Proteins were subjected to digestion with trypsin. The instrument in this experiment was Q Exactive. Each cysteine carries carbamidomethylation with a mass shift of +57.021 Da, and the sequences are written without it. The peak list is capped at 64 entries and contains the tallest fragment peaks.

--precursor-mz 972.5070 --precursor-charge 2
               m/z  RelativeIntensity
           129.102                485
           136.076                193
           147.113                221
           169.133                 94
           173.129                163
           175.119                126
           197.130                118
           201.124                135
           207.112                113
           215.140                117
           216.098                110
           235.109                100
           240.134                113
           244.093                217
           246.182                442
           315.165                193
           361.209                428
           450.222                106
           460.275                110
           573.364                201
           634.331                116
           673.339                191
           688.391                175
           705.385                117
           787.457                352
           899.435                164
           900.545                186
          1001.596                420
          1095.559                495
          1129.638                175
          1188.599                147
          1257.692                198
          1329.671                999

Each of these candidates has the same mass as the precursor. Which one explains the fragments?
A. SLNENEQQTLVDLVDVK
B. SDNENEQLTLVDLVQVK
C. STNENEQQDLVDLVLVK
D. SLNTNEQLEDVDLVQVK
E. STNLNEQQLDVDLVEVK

(A)

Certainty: 0.90
Annotated peaks: {"147.113": "y1", "246.182": "y2", "361.209": "y3", "460.275": "y4", "573.364": "y5", "688.391": "y6", "787.457": "y7", "900.545": "y8", "1001.596": "y9", "1129.638": "y10", "1257.692": "y11", "201.124": "b2", "315.165": "b3", "129.102": "y1-18", "173.129": "a2", "197.130": "int. TL-18", "215.140": "int. TL", "216.098": "int. NE-28", "244.093": "int. NE"}